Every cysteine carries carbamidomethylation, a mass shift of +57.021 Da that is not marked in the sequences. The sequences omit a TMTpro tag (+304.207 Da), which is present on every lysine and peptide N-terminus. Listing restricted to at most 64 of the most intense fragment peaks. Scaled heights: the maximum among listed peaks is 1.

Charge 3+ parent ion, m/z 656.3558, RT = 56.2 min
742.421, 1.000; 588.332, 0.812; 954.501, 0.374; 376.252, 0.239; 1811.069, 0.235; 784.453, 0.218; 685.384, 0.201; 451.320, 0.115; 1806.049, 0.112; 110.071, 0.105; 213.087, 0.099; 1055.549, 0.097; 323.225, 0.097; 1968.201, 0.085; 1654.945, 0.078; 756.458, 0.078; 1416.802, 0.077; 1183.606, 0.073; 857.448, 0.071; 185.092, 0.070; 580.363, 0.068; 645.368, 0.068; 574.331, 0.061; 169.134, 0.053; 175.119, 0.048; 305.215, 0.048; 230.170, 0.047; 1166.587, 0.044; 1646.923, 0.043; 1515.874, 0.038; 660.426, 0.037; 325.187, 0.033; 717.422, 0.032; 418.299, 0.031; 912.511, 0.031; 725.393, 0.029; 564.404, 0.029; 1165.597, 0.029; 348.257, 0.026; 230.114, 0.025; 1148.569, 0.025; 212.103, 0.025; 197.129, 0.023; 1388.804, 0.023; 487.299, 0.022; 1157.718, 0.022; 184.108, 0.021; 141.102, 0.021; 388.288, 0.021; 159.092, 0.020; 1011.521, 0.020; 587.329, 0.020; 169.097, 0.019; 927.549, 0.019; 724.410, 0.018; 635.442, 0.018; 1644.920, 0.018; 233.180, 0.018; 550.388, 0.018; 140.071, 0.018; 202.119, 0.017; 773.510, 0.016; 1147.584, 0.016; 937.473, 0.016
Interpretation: APDPVQTPDPASAQLR
Confidence: high
Lower-ranked matches: none
Modified residues: only the fixed ones
Theoretical neutral mass: 1966.0444 Da
Precursor error: +0.6 ppm
Matched intensity: 72%
Source protein: Acyl-CoA (8-3)-desaturase (Fads1, Q920R3)
Location: 2-17
Organism: Rattus norvegicus
Precursor neutral mass: 1966.046 Da
Stretches of unproven order: P2-D3, A13-L15
Matched peaks:
742.421, 1.000 = y7; 588.332, 0.812 = b3; 954.501, 0.374 = y9; 376.252, 0.239 = b1; 1811.069, 0.235 = ?; 784.453, 0.218 = b5; 685.384, 0.201 = b4; 451.320, 0.115 = ?; 1806.049, 0.112 = ?; 110.071, 0.105 = ?; 213.087, 0.099 = int(PD); 1055.549, 0.097 = y10; 323.225, 0.097 = ?; 1968.201, 0.085 = ?; 1654.945, 0.078 = ?; 756.458, 0.078 = a5; 1416.802, 0.077 = ?; 1183.606, 0.073 = y11; 857.448, 0.071 = y8; 185.092, 0.070 = int(PD-CO); 580.363, 0.068 = ?; 645.368, 0.068 = y6; 574.331, 0.061 = y5; 169.134, 0.053 = int(PV-CO); 175.119, 0.048 = y1; 305.215, 0.048 = cleaved tag; 230.170, 0.047 = ?; 1166.587, 0.044 = y11-NH3; 1646.923, 0.043 = ?; 1515.874, 0.038 = ?; 660.426, 0.037 = ?; 325.187, 0.033 = int(PVQ); 717.422, 0.032 = ?; 418.299, 0.031 = ?; 912.511, 0.031 = b6; 725.393, 0.029 = y7-NH3; 564.404, 0.029 = ?; 1165.597, 0.029 = y11-H2O; 348.257, 0.026 = a1; 230.114, 0.025 = int(QT); 1148.569, 0.025 = ?; 212.103, 0.025 = int(QT-H2O); 197.129, 0.023 = int(PV); 1388.804, 0.023 = ?; 487.299, 0.022 = y4; 1157.718, 0.022 = ?; 184.108, 0.021 = ?; 141.102, 0.021 = int(PA-CO); 388.288, 0.021 = ?; 159.092, 0.020 = ?; 1011.521, 0.020 = ?; 587.329, 0.020 = ?; 169.097, 0.019 = int(PA); 927.549, 0.019 = ?; 724.410, 0.018 = y7-H2O; 635.442, 0.018 = ?; 1644.920, 0.018 = ?; 233.180, 0.018 = ?; 550.388, 0.018 = ?; 140.071, 0.018 = ?; 202.119, 0.017 = int(QT-CO); 773.510, 0.016 = ?; 1147.584, 0.016 = ?; 937.473, 0.016 = y9-NH3

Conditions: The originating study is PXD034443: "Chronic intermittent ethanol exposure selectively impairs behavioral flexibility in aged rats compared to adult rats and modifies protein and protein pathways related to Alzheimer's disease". This one is from Rattus norvegicus. Protein digestion was performed with trypsin. The spectra were recorded on Q Exactive HF.